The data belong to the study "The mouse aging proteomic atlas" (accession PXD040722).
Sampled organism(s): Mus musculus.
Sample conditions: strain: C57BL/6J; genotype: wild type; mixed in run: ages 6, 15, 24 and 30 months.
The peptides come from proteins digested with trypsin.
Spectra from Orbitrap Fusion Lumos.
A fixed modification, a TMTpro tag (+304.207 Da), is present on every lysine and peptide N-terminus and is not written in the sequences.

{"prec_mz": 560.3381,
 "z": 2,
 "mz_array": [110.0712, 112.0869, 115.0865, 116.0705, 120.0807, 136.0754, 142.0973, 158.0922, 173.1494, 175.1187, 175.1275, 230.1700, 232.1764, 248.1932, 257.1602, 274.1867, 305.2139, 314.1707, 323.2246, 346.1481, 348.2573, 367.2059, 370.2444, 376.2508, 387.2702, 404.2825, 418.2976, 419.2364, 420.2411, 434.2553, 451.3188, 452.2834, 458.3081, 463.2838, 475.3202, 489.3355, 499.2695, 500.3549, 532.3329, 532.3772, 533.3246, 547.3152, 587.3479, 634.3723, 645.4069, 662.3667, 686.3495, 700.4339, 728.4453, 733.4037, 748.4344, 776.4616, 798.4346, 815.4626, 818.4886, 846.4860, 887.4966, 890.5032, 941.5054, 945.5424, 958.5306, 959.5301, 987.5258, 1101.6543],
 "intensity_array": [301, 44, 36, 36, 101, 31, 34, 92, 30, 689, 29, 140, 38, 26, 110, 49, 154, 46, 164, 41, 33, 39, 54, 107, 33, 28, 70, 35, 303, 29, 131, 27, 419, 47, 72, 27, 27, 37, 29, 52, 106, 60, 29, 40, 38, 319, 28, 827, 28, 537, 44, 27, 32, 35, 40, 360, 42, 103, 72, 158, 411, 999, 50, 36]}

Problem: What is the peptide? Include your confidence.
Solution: DLEALVR
Certainty: very strong
Lower-ranked matches: nothing close

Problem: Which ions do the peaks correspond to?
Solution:
175.1187: y1 +R
274.1867: y2 +V
387.2702: y3 +L
458.3081: y4 +A
587.3479: y5 +E
700.4339: y6 +L
420.2411: b1 +D
533.3246: b2 +L
662.3667: b3 +E
733.4037: b4 +A
846.4860: b5 +L
158.0922: y1-NH3
257.1602: y2-NH3
370.2444: y3-NH3
634.3723: a3
818.4886: a5
314.1707: internal-LEA
112.0869: Imm-R-NH3
305.2139: tag ion